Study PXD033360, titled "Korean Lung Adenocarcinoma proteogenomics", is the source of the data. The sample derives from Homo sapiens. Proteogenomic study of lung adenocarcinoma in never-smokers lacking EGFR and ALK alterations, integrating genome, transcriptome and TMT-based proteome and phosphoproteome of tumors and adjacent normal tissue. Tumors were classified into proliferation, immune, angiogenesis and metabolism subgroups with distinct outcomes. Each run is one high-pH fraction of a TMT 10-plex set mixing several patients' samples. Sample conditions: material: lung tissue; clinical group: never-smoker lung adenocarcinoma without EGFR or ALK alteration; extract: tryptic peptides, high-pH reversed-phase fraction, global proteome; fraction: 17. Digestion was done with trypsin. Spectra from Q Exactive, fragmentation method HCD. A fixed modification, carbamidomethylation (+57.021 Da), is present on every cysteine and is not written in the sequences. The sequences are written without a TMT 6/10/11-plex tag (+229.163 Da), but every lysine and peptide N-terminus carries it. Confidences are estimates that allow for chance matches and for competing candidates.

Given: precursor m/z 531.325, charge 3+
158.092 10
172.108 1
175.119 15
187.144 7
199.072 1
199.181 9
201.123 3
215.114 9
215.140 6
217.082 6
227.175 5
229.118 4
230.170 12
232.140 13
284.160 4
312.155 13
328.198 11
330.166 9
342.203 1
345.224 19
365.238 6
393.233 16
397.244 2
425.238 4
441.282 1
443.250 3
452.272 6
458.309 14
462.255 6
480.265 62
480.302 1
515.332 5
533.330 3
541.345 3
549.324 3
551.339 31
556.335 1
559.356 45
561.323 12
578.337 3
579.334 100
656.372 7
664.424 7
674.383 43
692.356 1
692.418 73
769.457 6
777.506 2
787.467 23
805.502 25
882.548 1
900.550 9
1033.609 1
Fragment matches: [(175.119, "y1 +R"), (232.140, "y2 +G"), (345.224, "y3 +L"), (458.309, "y4 +L"), (559.356, "y5 +T"), (674.383, "y6 +D"), (787.467, "y7 +L"), (900.550, "y8 +L"), (393.233, "b1 +Y"), (480.265, "b2 +S"), (579.334, "b3 +V"), (692.418, "b4 +I"), (805.502, "b5 +L"), (1033.609, "b7 +LD"), (158.092, "y1-NH3"), (215.114, "y2-NH3"), (328.198, "y3-NH3"), (441.282, "y4-NH3"), (541.345, "y5-H2O"), (656.372, "y6-H2O"), (769.457, "y7-H2O"), (882.548, "y8-H2O"), (462.255, "b2-H2O"), (561.323, "b3-H2O"), (365.238, "a1"), (452.272, "a2"), (551.339, "a3"), (664.424, "a4"), (777.506, "a5"), (187.144, "TL-CO internal"), (199.072, "DT-H2O internal"), (199.181, "IL-CO internal"), (201.123, "LD-CO internal"), (215.140, "TL internal"), (217.082, "DT internal"), (227.175, "IL internal"), (229.118, "LD internal"), (312.155, "LDT-H2O internal"), (330.166, "LDT internal"), (342.203, "LLD internal"), (443.250, "LLDT internal"), (230.170, "whole tag")]
Assignment: YSVILLDTLLGR
Match confidence: secure, 99%
Other contenders: n/a
PTMs: only the fixed ones; Molecular formula: C71[13C]4H127N16[15N]O20; Monoisotopic mass: 1590.9548 Da; Matched intensity: 96%; Backbone bonds with an ion: 11 of 11; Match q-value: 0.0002; From protein: Pulmonary surfactant-associated protein B (SFTPB, P07988); Location: 253-264; Order taken from the database: none